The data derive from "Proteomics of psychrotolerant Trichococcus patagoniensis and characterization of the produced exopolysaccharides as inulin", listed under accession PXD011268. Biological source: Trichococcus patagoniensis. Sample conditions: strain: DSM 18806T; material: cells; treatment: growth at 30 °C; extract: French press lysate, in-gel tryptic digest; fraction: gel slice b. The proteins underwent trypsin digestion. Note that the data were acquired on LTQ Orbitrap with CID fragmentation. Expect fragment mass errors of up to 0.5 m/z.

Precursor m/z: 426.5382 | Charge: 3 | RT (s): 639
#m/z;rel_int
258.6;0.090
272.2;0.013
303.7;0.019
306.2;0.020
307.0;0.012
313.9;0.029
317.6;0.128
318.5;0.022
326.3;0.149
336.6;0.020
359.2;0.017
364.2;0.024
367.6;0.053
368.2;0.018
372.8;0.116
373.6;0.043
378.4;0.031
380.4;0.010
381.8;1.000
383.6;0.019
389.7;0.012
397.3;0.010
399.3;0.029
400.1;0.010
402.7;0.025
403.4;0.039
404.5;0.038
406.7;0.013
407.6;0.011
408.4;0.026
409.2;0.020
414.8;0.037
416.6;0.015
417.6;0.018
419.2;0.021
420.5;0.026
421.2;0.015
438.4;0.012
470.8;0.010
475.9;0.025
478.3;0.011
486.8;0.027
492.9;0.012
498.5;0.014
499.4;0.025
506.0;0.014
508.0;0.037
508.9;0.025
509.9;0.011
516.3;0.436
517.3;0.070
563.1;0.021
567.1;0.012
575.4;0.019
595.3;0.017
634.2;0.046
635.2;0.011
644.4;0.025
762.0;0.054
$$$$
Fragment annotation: 258.6 (y_4++), 306.2 (y_2), 317.6 (b_6++), 372.8 (b_7-H2O++), 381.8 (b_7++), 419.2 (y_3), 486.8 (b_9++), 516.3 (y_4), 517.3 (y_4 13C), 563.1 (b_5), 634.2 (b_6), 635.2 (b_6 13C), 644.4 (y_5)
Best hit: AGHHC(+57.02)AQPLMR - very strong, 99%
Modified residues: carbamidomethylation on C5
Molecular formula: C52H84N20O14S2
Calculated monoisotopic mass: 1276.5917 Da
Share of listed intensity explained: 64%
Bond coverage: 5 of 10
Taxon: Trichococcus patagoniensis
Order taken from the database: A1-C5, M10-R11